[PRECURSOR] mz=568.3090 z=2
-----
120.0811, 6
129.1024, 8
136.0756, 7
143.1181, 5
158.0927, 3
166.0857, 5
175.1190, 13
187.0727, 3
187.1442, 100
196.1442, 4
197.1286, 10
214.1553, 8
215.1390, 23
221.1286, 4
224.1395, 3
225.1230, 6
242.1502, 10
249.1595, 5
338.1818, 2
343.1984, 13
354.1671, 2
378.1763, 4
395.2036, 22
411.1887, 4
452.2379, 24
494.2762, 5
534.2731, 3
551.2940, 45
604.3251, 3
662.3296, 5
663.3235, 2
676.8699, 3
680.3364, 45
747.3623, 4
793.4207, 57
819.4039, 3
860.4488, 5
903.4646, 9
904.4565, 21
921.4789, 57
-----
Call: TLQLEGVGYR (confident)
Monoisotopic mass: 1134.6033 Da; Precursor error: +0.1 ppm; Matched intensity: 87%; Backbone bonds with an ion: 8 of 9; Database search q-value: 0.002; Protein match: Large ribosomal subunit protein uL6c (rpl6, A0A6B7IKA3); Measured neutral mass: 1134.603 Da; Residues the ladder does not order: T1-L2
Assignments: a2+ (187.1442), y8+ (921.4789), y7+ (793.4207), y5+ (551.2940), y6+ (680.3364), y8-H2O++ (452.2379), b2+ (215.1390), y3+ (395.2036), y8-NH3+ (904.4565), y1+ (175.1190), b3+ (343.1984), int LQ (242.1502), b2-H2O+ (197.1286), y8-H2O+ (903.4646), int LQ-CO (214.1553), imm(Y) (136.0756), y6-H2O+ (662.3296), y4+ (494.2762), y3-NH3+ (378.1763), y1-NH3+ (158.0927), int EG (187.0727), y2+ (338.1818)

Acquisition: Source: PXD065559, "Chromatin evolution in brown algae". Experimental condition: organism: Undaria pinnatifida; medium: Provasoli enriched seawater; extract: acid-extracted histones, in-gel trypsin digest; method: Orbitrap Astral, data-dependent acquisition. Enzyme used for proteolysis: trypsin. Fragmentation technique: HCD.